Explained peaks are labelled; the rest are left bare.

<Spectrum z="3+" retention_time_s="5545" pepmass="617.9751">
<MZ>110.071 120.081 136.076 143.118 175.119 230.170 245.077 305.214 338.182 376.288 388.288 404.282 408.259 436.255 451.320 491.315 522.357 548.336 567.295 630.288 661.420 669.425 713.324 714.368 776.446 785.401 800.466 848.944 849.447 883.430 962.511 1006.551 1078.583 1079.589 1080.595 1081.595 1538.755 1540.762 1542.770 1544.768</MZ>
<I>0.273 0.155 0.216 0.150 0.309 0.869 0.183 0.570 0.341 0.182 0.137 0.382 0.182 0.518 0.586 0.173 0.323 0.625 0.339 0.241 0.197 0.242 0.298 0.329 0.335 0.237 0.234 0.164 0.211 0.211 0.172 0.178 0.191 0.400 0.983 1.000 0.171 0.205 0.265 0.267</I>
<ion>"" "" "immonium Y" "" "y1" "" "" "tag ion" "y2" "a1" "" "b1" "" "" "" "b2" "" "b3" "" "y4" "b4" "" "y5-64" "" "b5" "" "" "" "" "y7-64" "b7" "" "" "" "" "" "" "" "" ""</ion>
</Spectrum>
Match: (+304.21)-VSGLDEGLM(+15.99)YEYR
Estimated confidence: secure
Could also be: none in contention
Modified residues: a TMTpro tag on the N-terminus and oxidation on M9
Theoretical neutral mass: 1850.9045 Da
Intensity explained: 33%
Bond coverage: 9 of 12
Source protein: Titin (TTN, Q8WZ42)
Residues: 26575-26587
Organism: Homo sapiens
Precursor neutral mass: 1850.903 Da

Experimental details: Derived from Homo sapiens. Proteins were proteolysed with trypsin. Setup: Orbitrap Exploris 480, HCD.